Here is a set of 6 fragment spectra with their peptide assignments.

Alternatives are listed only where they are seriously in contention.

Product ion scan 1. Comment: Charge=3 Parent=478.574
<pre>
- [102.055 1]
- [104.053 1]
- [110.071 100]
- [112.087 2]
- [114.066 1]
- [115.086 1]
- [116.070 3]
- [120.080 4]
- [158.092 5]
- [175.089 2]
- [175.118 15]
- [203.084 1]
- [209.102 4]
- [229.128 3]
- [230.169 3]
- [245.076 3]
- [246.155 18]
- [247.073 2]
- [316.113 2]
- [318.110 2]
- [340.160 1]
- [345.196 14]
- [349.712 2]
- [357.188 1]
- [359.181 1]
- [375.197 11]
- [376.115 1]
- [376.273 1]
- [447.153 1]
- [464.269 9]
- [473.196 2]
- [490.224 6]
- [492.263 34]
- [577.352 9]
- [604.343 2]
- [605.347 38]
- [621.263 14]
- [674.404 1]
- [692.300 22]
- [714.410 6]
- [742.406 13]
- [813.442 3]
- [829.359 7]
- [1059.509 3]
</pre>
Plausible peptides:
1. (tmt)-DFLHAMDEAR | 99%
PTMs: a TMT 6/10/11-plex tag on the N-terminus; Cleavages seen: 9 of 9; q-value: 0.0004; Residues the ladder does not order: none
Assigned peaks:
<pre>
- [102.055 1] = imm(E)
- [104.053 1] = imm(M)
- [110.071 100] = imm(H)
- [112.087 2] = imm(R-NH3)
- [114.066 1] = ?
- [115.086 1] = ?
- [116.070 3] = ?
- [120.080 4] = imm(F)
- [158.092 5] = y1-NH3
- [175.089 2] = AM-CO internal
- [175.118 15] = y1
- [203.084 1] = AM internal
- [209.102 4] = HA internal
- [229.128 3] = y2-NH3
- [230.169 3] = tag ion
- [245.076 3] = DE internal
- [246.155 18] = y2
- [247.073 2] = MD internal
- [316.113 2] = DEA internal
- [318.110 2] = AMD internal
- [340.160 1] = ?
- [345.196 14] = b1
- [349.712 2] = ?
- [357.188 1] = y3-H2O
- [359.181 1] = ?
- [375.197 11] = y3
- [376.115 1] = MDE internal
- [376.273 1] = ?
- [447.153 1] = AMDE internal
- [464.269 9] = a2
- [473.196 2] = y4-NH3
- [490.224 6] = y4
- [492.263 34] = b2
- [577.352 9] = a3
- [604.343 2] = ?
- [605.347 38] = b3
- [621.263 14] = y5
- [674.404 1] = ?
- [692.300 22] = y6
- [714.410 6] = a4
- [742.406 13] = b4
- [813.442 3] = b5
- [829.359 7] = y7
- [1059.509 3] = b7
</pre>

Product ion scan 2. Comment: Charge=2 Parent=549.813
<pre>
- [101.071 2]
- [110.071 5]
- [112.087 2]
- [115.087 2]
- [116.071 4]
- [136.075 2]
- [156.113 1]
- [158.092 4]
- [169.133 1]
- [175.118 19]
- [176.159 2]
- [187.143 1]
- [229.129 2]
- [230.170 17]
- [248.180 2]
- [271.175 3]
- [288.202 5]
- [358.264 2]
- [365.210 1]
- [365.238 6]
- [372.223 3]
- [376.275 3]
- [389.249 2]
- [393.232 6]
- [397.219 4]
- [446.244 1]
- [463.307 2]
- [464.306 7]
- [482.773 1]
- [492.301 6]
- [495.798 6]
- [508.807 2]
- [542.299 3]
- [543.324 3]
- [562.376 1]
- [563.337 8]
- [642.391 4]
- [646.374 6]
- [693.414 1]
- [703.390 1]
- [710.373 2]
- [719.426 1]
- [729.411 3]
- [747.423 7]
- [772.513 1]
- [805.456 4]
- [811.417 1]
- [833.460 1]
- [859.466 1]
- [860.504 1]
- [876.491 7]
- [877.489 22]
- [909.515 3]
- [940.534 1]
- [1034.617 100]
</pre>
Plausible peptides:
1. (tmt)-YVAM(ox)TLR | 99%
PTMs: a TMT 6/10/11-plex tag on the N-terminus and oxidation on M4; Cleavages seen: 6 of 6; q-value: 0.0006; Residues the ladder does not order: none
Assigned peaks:
<pre>
- [101.071 2] = ?
- [110.071 5] = ?
- [112.087 2] = imm(R-NH3)
- [115.087 2] = ?
- [116.071 4] = ?
- [136.075 2] = imm(Y)
- [156.113 1] = ?
- [158.092 4] = y1-NH3
- [169.133 1] = ?
- [175.118 19] = y1
- [176.159 2] = ?
- [187.143 1] = ?
- [229.129 2] = ?
- [230.170 17] = tag ion
- [248.180 2] = ?
- [271.175 3] = y2-NH3
- [288.202 5] = y2
- [358.264 2] = ?
- [365.210 1] = ?
- [365.238 6] = a1
- [372.223 3] = y3-NH3
- [376.275 3] = ?
- [389.249 2] = y3
- [393.232 6] = b1
- [397.219 4] = ?
- [446.244 1] = ?
- [463.307 2] = ?
- [464.306 7] = a2
- [482.773 1] = ?
- [492.301 6] = b2
- [495.798 6] = ?
- [508.807 2] = ?
- [542.299 3] = ?
- [543.324 3] = y5-CH4SO
- [562.376 1] = ?
- [563.337 8] = b3
- [642.391 4] = y6-CH4SO
- [646.374 6] = b4-CH4SO
- [693.414 1] = ?
- [703.390 1] = ?
- [710.373 2] = b4
- [719.426 1] = ?
- [729.411 3] = ?
- [747.423 7] = b5-CH4SO
- [772.513 1] = ?
- [805.456 4] = ?
- [811.417 1] = b5
- [833.460 1] = ?
- [859.466 1] = ?
- [860.504 1] = b6-CH4SO
- [876.491 7] = ?
- [877.489 22] = ?
- [909.515 3] = ?
- [940.534 1] = ?
- [1034.617 100] = ?
</pre>

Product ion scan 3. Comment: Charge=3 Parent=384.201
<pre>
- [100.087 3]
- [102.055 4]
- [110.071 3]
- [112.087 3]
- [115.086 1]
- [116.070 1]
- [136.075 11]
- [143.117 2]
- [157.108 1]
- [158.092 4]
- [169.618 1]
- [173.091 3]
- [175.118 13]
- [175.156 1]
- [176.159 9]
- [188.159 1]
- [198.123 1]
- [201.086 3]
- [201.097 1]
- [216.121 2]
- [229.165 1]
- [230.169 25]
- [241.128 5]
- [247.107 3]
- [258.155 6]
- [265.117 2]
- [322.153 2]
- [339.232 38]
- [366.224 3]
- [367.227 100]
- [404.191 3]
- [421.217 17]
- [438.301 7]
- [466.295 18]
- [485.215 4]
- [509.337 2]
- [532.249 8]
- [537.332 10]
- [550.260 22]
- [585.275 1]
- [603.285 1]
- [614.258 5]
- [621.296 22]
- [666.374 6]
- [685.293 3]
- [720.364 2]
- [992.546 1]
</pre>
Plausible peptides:
1. (tmt)-HVAEYM(ox)R | 99%
PTMs: a TMT 6/10/11-plex tag on the N-terminus and oxidation on M6; Cleavages seen: 6 of 6; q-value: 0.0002; Residues the ladder does not order: none
Assigned peaks:
<pre>
- [100.087 3] = ?
- [102.055 4] = imm(E)
- [110.071 3] = imm(H)
- [112.087 3] = imm(R-NH3)
- [115.086 1] = ?
- [116.070 1] = ?
- [136.075 11] = imm(Y)
- [143.117 2] = ?
- [157.108 1] = y1-H2O
- [158.092 4] = y1-NH3
- [169.618 1] = ?
- [173.091 3] = AE-CO internal
- [175.118 13] = y1
- [175.156 1] = ?
- [176.159 9] = ?
- [188.159 1] = ?
- [198.123 1] = ?
- [201.086 3] = AE internal
- [201.097 1] = ?
- [216.121 2] = ?
- [229.165 1] = ?
- [230.169 25] = tag ion
- [241.128 5] = ?
- [247.107 3] = ?
- [258.155 6] = y2-CH4SO
- [265.117 2] = ?
- [322.153 2] = y2
- [339.232 38] = a1
- [366.224 3] = ?
- [367.227 100] = b1
- [404.191 3] = ?
- [421.217 17] = y3-CH4SO
- [438.301 7] = a2
- [466.295 18] = b2
- [485.215 4] = y3
- [509.337 2] = a3
- [532.249 8] = ?
- [537.332 10] = b3
- [550.260 22] = y4-CH4SO
- [585.275 1] = ?
- [603.285 1] = ?
- [614.258 5] = y4
- [621.296 22] = y5-CH4SO
- [666.374 6] = b4
- [685.293 3] = y5
- [720.364 2] = y6-CH4SO
- [992.546 1] = ?
</pre>

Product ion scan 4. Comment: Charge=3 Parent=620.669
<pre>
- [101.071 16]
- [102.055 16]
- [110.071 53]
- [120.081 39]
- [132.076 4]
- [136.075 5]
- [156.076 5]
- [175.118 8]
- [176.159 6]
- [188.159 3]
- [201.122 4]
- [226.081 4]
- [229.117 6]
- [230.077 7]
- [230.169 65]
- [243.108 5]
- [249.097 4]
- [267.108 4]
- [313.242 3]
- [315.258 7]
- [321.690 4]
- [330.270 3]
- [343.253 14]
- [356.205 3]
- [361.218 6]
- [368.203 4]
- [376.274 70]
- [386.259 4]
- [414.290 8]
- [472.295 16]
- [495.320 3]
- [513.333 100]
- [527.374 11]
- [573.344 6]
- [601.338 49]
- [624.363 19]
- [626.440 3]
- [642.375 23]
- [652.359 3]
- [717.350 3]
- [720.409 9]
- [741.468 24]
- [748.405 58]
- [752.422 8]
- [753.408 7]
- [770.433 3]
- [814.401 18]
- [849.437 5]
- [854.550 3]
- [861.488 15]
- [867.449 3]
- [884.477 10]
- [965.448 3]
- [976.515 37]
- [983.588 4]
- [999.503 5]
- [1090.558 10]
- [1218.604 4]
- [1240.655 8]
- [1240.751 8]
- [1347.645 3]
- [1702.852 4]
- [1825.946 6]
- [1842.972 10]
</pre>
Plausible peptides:
1. (tmt)-LEEFLDNQEHK(tmt) | 99%
PTMs: a TMT 6/10/11-plex tag on the N-terminus and a TMT 6/10/11-plex tag on K11; Cleavages seen: 10 of 10; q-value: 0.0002; Residues the ladder does not order: none
Assigned peaks:
<pre>
- [101.071 16] = imm(Q)
- [102.055 16] = imm(E)
- [110.071 53] = imm(H)
- [120.081 39] = imm(F)
- [132.076 4] = ?
- [136.075 5] = ?
- [156.076 5] = ?
- [175.118 8] = ?
- [176.159 6] = ?
- [188.159 3] = ?
- [201.122 4] = LD-CO internal
- [226.081 4] = ?
- [229.117 6] = LD internal
- [230.077 7] = DN internal
- [230.169 65] = tag ion
- [243.108 5] = NQ internal
- [249.097 4] = EH-H2O internal
- [267.108 4] = EH internal
- [313.242 3] = ?
- [315.258 7] = a1
- [321.690 4] = y3++
- [330.270 3] = ?
- [343.253 14] = b1
- [356.205 3] = ?
- [361.218 6] = ?
- [368.203 4] = ?
- [376.274 70] = y1
- [386.259 4] = ?
- [414.290 8] = ?
- [472.295 16] = b2
- [495.320 3] = y2-H2O
- [513.333 100] = y2
- [527.374 11] = ?
- [573.344 6] = a3
- [601.338 49] = b3
- [624.363 19] = y3-H2O
- [626.440 3] = ?
- [642.375 23] = y3
- [652.359 3] = ?
- [717.350 3] = ?
- [720.409 9] = a4
- [741.468 24] = ?
- [748.405 58] = b4
- [752.422 8] = y4-H2O
- [753.408 7] = y4-NH3
- [770.433 3] = y4
- [814.401 18] = ?
- [849.437 5] = ?
- [854.550 3] = ?
- [861.488 15] = b5
- [867.449 3] = y5-NH3
- [884.477 10] = y5
- [965.448 3] = ?
- [976.515 37] = b6
- [983.588 4] = ?
- [999.503 5] = y6
- [1090.558 10] = b7
- [1218.604 4] = ?
- [1240.655 8] = ?
- [1240.751 8] = ?
- [1347.645 3] = ?
- [1702.852 4] = ?
- [1825.946 6] = ?
- [1842.972 10] = ?
</pre>

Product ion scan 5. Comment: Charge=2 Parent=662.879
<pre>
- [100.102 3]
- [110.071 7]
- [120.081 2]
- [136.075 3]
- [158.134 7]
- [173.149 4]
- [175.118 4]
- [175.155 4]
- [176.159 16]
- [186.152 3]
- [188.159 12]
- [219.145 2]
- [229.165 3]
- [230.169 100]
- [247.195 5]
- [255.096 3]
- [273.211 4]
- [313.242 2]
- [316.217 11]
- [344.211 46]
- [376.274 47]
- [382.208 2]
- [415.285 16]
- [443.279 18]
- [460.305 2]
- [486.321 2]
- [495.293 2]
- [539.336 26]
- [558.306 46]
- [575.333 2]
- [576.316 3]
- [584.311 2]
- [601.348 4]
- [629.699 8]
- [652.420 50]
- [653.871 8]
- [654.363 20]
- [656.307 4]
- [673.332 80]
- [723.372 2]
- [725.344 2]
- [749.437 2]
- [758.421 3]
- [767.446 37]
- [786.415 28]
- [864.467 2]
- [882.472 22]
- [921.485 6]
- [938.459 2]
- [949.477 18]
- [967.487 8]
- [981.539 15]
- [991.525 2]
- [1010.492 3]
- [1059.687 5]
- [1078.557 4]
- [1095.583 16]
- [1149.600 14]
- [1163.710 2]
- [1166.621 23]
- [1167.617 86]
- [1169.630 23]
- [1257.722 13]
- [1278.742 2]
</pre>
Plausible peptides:
1. (tmt)-NVDDLYK(tmt) | 99%
PTMs: a TMT 6/10/11-plex tag on the N-terminus and a TMT 6/10/11-plex tag on K7; Cleavages seen: 6 of 6; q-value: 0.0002; Residues the ladder does not order: none
Assigned peaks:
<pre>
- [100.102 3] = ?
- [110.071 7] = ?
- [120.081 2] = ?
- [136.075 3] = imm(Y)
- [158.134 7] = ?
- [173.149 4] = ?
- [175.118 4] = ?
- [175.155 4] = ?
- [176.159 16] = ?
- [186.152 3] = ?
- [188.159 12] = ?
- [219.145 2] = ?
- [229.165 3] = ?
- [230.169 100] = tag ion
- [247.195 5] = ?
- [255.096 3] = ?
- [273.211 4] = ?
- [313.242 2] = ?
- [316.217 11] = a1
- [344.211 46] = b1
- [376.274 47] = y1
- [382.208 2] = ?
- [415.285 16] = a2
- [443.279 18] = b2
- [460.305 2] = ?
- [486.321 2] = ?
- [495.293 2] = ?
- [539.336 26] = y2
- [558.306 46] = b3
- [575.333 2] = ?
- [576.316 3] = ?
- [584.311 2] = ?
- [601.348 4] = ?
- [629.699 8] = ?
- [652.420 50] = y3
- [653.871 8] = precursor-H2O++
- [654.363 20] = precursor-NH3++
- [656.307 4] = b4-NH3
- [673.332 80] = b4
- [723.372 2] = ?
- [725.344 2] = ?
- [749.437 2] = y4-H2O
- [758.421 3] = a5
- [767.446 37] = y4
- [786.415 28] = b5
- [864.467 2] = y5-H2O
- [882.472 22] = y5
- [921.485 6] = a6
- [938.459 2] = ?
- [949.477 18] = b6
- [967.487 8] = ?
- [981.539 15] = y6
- [991.525 2] = ?
- [1010.492 3] = ?
- [1059.687 5] = ?
- [1078.557 4] = ?
- [1095.583 16] = ?
- [1149.600 14] = ?
- [1163.710 2] = ?
- [1166.621 23] = ?
- [1167.617 86] = ?
- [1169.630 23] = ?
- [1257.722 13] = ?
- [1278.742 2] = ?
</pre>

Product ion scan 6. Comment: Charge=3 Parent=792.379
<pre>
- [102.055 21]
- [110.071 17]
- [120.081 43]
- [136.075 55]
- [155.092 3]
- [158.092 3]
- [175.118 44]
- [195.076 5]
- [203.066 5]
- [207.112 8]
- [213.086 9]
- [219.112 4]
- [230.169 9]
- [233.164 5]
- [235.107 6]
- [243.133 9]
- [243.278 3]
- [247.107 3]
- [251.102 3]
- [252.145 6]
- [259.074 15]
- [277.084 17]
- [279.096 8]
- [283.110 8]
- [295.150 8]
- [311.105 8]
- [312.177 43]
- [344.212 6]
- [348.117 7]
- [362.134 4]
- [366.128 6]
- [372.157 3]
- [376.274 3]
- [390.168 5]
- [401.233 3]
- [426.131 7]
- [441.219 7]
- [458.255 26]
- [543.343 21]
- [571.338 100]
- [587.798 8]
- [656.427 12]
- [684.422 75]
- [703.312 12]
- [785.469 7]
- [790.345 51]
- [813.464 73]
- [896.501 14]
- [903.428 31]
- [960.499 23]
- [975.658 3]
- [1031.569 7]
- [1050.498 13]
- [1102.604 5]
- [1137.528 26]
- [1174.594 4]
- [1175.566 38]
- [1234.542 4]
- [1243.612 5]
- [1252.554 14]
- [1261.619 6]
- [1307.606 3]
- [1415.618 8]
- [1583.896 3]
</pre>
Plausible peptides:
1. (tmt)-NGGLLEM(ox)YDSFLSDFEHR | 99%
PTMs: a TMT 6/10/11-plex tag on the N-terminus and oxidation on M7; Cleavages seen: 16 of 17; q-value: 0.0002; Residues the ladder does not order: D14-F15
Assigned peaks:
<pre>
- [102.055 21] = imm(E)
- [110.071 17] = imm(H)
- [120.081 43] = imm(F)
- [136.075 55] = imm(Y)
- [155.092 3] = ?
- [158.092 3] = y1-NH3
- [175.118 44] = y1
- [195.076 5] = ?
- [203.066 5] = DS internal
- [207.112 8] = SF-CO internal
- [213.086 9] = ?
- [219.112 4] = ?
- [230.169 9] = tag ion
- [233.164 5] = ?
- [235.107 6] = SF internal
- [243.133 9] = LE internal
- [243.278 3] = ?
- [247.107 3] = ?
- [251.102 3] = YD-CO internal
- [252.145 6] = ?
- [259.074 15] = EM(ox)-H2O internal
- [277.084 17] = EM(ox) internal
- [279.096 8] = YD internal
- [283.110 8] = M(ox)Y-CO internal
- [295.150 8] = y2-NH3
- [311.105 8] = M(ox)Y internal
- [312.177 43] = y2
- [344.212 6] = b1
- [348.117 7] = YDS-H2O internal
- [362.134 4] = ?
- [366.128 6] = YDS internal
- [372.157 3] = LEM(ox)-H2O internal
- [376.274 3] = ?
- [390.168 5] = LEM(ox) internal
- [401.233 3] = b2
- [426.131 7] = M(ox)YD internal
- [441.219 7] = y3
- [458.255 26] = b3
- [543.343 21] = a4
- [571.338 100] = b4
- [587.798 8] = ?
- [656.427 12] = a5
- [684.422 75] = b5
- [703.312 12] = y5
- [785.469 7] = a6
- [790.345 51] = y6
- [813.464 73] = b6
- [896.501 14] = b7-CH4SO
- [903.428 31] = y7
- [960.499 23] = b7
- [975.658 3] = ?
- [1031.569 7] = ?
- [1050.498 13] = y8
- [1102.604 5] = ?
- [1137.528 26] = y9
- [1174.594 4] = b9-CH4SO
- [1175.566 38] = ?
- [1234.542 4] = y10-H2O
- [1243.612 5] = ?
- [1252.554 14] = y10
- [1261.619 6] = b10-CH4SO
- [1307.606 3] = b10-H2O
- [1415.618 8] = y11
- [1583.896 3] = ?
</pre>

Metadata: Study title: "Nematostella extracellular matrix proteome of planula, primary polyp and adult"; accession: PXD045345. The sample comes from Nematostella vectensis. Proteolytic enzyme: trypsin. Acquired on Q Exactive.